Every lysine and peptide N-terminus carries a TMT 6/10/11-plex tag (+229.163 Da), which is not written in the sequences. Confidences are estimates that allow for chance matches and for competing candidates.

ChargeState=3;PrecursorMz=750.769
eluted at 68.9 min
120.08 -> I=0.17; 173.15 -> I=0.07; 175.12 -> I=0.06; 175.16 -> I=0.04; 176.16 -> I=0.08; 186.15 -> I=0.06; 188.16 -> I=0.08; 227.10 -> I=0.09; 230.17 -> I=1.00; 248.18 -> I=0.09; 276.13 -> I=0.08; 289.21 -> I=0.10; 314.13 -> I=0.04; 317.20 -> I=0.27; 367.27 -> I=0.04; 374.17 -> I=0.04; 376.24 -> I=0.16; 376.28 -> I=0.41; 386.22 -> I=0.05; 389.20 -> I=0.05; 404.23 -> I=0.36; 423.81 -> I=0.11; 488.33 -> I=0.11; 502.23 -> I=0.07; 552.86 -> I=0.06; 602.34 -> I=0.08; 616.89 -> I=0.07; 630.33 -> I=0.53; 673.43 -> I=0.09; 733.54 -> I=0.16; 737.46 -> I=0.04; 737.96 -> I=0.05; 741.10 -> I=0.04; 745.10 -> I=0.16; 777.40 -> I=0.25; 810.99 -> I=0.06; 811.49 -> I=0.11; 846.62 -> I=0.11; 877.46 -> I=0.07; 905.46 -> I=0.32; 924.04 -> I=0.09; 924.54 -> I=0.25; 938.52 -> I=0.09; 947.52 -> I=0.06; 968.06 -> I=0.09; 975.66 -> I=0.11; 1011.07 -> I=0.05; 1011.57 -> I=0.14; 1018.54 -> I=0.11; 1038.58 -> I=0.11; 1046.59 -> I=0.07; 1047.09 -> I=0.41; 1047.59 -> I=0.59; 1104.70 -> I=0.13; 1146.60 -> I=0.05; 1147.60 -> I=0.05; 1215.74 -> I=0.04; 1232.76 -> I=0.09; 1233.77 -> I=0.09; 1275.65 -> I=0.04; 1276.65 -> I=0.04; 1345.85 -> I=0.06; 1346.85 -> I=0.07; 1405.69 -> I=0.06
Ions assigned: 120.08 (imm(F)); 227.10 (PE internal); 230.17 (intact tag); 276.13 (FQ internal); 289.21 (a1); 314.13 (SPE internal); 317.20 (b1); 367.27 (y2++); 374.17 (PEF internal); 376.24 (a2); 376.28 (y1); 386.22 (b2-H2O); 404.23 (b2); 423.81 (y3++); 488.33 (y4++); 502.23 (PEFQ internal); 552.86 (y5++); 602.34 (a4); 616.89 (y6++); 630.33 (b4); 673.43 (y7++); 733.54 (y2); 737.46 (y8++); 737.96 (y8++ iso1); 745.10 (parent-NH3+++); 777.40 (b5); 810.99 (y9++); 811.49 (y9++ iso1); 846.62 (y3); 877.46 (a6); 905.46 (b6); 924.04 (y11++); 975.66 (y4); 1018.54 (b7); 1104.70 (y5); 1146.60 (b8); 1147.60 (b8 iso1); 1215.74 (y6-NH3); 1232.76 (y6); 1233.77 (y6 iso1); 1275.65 (b9); 1276.65 (b9 iso1); 1345.85 (y7); 1346.85 (y7 iso1)
Sequences that fit:
- SSPEFQLQEELKK: 99%
PTMs: only the fixed ones
Calculated monoisotopic mass: 2249.2876 Da
Share of listed intensity explained: 72%
Protein match: Signal recognition particle subunit SRP68 (Srp68, Q9VSS2)
Measured neutral mass: 2249.285 Da
Order not shown by the fragments: P3-E4

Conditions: The material is from Drosophila melanogaster. Recorded for this sample: run type: fraction series; strain: w1118; material: thorax (skeletal muscle), male; mixed conditions: age 1 week and 8 weeks; fraction: 15. The protease used was trypsin. These are HCD spectra acquired on Orbitrap Fusion.